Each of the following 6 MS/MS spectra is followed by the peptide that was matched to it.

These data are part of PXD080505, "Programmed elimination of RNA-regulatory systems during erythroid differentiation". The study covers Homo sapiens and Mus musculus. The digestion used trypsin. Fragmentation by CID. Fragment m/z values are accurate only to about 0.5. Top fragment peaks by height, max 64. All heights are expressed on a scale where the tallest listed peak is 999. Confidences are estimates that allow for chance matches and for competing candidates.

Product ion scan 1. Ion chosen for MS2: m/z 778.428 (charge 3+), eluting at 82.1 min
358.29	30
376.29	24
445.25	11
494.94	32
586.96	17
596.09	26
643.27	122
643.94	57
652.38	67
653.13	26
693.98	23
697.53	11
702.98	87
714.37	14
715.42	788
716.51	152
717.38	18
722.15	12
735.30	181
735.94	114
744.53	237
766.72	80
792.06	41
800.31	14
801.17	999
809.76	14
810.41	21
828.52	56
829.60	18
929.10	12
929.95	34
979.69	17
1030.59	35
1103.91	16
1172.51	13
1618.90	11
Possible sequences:
* (tmt)-GSAPSDMLDSLTTIPELK(tmt), 0.90
Formula: C96[13C]8H175N21[15N]2O34S; Neutral mass: 2332.262 Da
Identified fragments: y1+ (376.29), b3+ (445.25), b8++ (494.94), b10++ (596.09), b11-H2O++ (643.27), b11++ (652.38), b12-H2O++ (693.98), b12++ (702.98), y4+ (715.42), y4+ 13C (716.51), b13-H2O++ or b6+ (744.53), b14-H2O++ (801.17), y5+ (828.52), y5+ 13C (829.60), y7+ (1030.59), b14+ (1618.90)

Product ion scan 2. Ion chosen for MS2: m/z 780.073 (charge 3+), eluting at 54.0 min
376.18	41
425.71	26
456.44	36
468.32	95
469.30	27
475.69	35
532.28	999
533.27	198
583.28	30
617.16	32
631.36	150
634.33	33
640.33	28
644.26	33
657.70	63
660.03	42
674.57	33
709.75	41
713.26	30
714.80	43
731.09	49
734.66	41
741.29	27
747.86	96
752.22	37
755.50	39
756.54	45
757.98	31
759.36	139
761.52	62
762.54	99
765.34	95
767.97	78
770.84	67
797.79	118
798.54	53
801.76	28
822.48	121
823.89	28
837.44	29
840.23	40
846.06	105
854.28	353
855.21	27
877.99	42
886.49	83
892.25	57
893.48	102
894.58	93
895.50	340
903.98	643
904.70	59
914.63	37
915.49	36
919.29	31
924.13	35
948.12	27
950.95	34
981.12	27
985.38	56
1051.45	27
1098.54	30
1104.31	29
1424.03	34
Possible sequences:
* (tmt)-ATGSYIAGTNGNSNGLVPM(ox)LR, 0.90
Formula: C96[13C]4H165N28[15N]O33S; Neutral mass: 2337.197 Da
Identified fragments: y4+ (532.28), y4+ 13C (533.27), b10++ (583.28), y5+ (631.36), y12++ (644.26), y15++ (759.36), b15++ (797.79), b6+ (822.48), b16++ (854.28), b7+ (893.48), b17++ (903.98), b9+ (1051.45)

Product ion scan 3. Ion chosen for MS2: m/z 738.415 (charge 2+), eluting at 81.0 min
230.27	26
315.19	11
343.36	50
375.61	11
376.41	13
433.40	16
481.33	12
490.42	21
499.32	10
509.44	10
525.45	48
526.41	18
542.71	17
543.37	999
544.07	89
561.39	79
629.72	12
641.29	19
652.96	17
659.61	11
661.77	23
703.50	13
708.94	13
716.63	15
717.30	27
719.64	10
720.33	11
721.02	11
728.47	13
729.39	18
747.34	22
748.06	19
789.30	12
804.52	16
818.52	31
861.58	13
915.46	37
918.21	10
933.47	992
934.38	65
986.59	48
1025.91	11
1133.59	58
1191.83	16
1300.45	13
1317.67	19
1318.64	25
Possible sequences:
* (tmt)-LFAWADPTGIR, 0.99
Formula: C67[13C]4H107N16[15N]O17; Neutral mass: 1474.815 Da
Identified fragments: b1+ (343.36), b2+ (490.42), y5-H2O+ (525.45), y5+ (543.37), b3+ (561.39), b4+ (747.34), b5+ (818.52), b6+ (933.47), b6+ 13C (934.38), y9+ (986.59), y10+ (1133.59)

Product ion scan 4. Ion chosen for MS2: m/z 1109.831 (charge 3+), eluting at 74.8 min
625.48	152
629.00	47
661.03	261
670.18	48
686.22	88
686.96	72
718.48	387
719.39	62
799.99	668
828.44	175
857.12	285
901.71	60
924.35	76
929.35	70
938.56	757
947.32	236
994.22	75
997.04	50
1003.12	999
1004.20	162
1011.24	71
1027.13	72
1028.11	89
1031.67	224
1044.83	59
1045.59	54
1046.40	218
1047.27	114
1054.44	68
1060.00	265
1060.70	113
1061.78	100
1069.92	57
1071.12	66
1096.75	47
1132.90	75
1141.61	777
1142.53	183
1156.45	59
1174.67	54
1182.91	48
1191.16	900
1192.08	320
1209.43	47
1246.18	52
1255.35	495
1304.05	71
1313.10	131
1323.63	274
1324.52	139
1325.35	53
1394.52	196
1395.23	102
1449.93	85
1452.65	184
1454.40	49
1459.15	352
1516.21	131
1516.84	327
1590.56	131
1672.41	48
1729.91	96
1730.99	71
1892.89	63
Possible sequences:
* (tmt)-ATM(ox)K(tmt)DDLADYGGYEGGYVQDYEDFM, 0.99
Formula: C141[13C]8H213N29[15N]2O51S2; Neutral mass: 3326.471 Da
Identified fragments: b7++ (625.48), b8++ (661.03), y5-H2O+ (686.22), b9++ (718.48), b10++ (799.99), b11++ (828.44), b12++ (857.12), b13++ (938.56), y7+ (947.32), b14-H2O++ (994.22), b14++ (1003.12), b15++ (1031.67), y8+ (1046.40), y8+ 13C (1047.27), b16++ (1060.00), b17++ (1141.61), b18++ (1191.16), y9+ (1209.43), b19-H2O++ (1246.18), b19++ (1255.35), b20++ (1313.10), y11+ (1323.63), y11+ 13C (1324.52), b21++ (1394.52), b22-H2O++ (1449.93), y12+ (1452.65), b22++ (1459.15), b23++ (1516.21), y15+ (1729.91), y15+ 13C (1730.99), y16+ (1892.89)

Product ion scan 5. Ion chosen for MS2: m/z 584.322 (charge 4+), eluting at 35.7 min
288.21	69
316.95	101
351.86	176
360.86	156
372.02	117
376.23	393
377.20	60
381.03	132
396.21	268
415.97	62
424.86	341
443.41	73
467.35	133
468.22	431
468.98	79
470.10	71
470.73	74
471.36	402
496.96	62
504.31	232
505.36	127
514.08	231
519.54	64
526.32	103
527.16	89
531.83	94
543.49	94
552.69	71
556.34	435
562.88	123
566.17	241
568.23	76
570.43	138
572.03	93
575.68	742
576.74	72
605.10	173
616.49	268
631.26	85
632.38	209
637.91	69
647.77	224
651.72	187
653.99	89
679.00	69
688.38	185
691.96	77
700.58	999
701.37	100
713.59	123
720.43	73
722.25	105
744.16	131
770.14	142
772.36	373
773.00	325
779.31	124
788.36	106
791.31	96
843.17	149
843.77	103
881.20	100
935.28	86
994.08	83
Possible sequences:
* (tmt)-SASSSAAGSPAGLTSLQQQK(tmt), 0.99
Formula: C92[13C]8H170N26[15N]2O35; Neutral mass: 2333.259 Da
Identified fragments: y3++ or b1+ (316.95), y1+ (376.23), y1+ 13C (377.20), b8++ (424.86), b9++ (468.22), y2+ (504.31), b11-H2O++ (543.49), y9++ (616.49), b5-H2O+ (631.26), y3+ (632.38), y10++ (651.72), b14-H2O++ (679.00), y11++ (700.58), b6+ (720.43), y12++ (744.16), y13++ (772.36), b7+ (791.31), y15++ (843.77), b9+ (935.28)

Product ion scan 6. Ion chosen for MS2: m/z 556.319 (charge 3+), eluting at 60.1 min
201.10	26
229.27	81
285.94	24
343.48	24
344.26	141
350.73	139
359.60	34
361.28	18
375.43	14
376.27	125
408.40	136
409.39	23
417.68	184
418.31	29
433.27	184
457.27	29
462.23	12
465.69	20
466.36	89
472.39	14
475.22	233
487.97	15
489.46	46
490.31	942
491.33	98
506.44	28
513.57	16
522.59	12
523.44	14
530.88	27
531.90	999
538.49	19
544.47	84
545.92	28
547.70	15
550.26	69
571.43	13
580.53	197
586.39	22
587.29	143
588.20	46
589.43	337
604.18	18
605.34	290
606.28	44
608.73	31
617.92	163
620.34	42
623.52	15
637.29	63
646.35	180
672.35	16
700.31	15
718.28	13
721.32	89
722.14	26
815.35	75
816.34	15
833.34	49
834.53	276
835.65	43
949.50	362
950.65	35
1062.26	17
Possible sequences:
* (tmt)-TGSENDFVVLK(tmt), 0.99
Formula: C69[13C]8H125N15[15N]2O23; Neutral mass: 1665.935 Da
Identified fragments: y4++ (344.26), b5-H2O++ (350.73), b5++ (359.60), y1+ (376.27), b6-H2O++ (408.40), y5++ or b6++ (417.68), b3-H2O+ (457.27), y6-H2O++ (466.36), b3+ or y6++ (475.22), y2+ (489.46), b7++ (490.31), b4-H2O+ (586.39), b9++ (589.43), b10-H2O++ (637.29), b10++ (646.35), b5+ (718.28), b6-H2O+ (815.35), b6-H2O+ 13C (816.34), b6+ (833.34), y5+ (834.53), y5+ 13C (835.65), y6+ (949.50), y6+ 13C (950.65)